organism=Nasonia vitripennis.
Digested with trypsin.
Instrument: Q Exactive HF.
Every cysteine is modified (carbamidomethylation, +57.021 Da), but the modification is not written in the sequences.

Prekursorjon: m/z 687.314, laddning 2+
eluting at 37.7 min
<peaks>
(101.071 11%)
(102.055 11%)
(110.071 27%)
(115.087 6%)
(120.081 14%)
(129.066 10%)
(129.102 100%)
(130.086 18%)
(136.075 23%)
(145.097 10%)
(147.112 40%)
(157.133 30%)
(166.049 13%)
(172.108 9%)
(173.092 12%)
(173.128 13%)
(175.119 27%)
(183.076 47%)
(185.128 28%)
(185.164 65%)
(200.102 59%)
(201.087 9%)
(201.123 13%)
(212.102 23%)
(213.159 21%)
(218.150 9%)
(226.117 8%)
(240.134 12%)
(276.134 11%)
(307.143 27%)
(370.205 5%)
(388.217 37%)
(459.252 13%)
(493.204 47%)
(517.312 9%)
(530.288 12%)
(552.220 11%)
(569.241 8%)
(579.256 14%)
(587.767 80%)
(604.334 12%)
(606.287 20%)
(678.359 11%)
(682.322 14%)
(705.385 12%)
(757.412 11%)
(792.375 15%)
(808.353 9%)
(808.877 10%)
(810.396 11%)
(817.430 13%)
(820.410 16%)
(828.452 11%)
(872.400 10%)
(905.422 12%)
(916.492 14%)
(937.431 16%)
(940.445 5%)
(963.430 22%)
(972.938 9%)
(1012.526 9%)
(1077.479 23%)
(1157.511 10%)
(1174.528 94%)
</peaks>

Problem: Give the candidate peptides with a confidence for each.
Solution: AQPNGNWIGECK (99%)

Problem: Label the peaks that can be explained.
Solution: 101.071: imm Q, 102.055: imm E, 129.102: y1-H2O, 130.086: y1-NH3, 147.112: y1, 172.108: a2, 183.076: b2-NH3, 200.102: b2, 307.143: y2, 493.204: y4, 569.241: int(PNGNW), 579.256: y10-NH3++, 587.767: y10++, 606.287: y5, 792.375: y6, 963.430: y8, 1077.479: y9, 1157.511: y10-NH3, 1174.528: y10

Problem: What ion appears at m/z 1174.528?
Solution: m/z: 1174.528 | Ion: y10 | Description: the last 10 residues (PNGNWIGECK), charge 1+

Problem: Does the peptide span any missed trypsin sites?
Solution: No site was missed.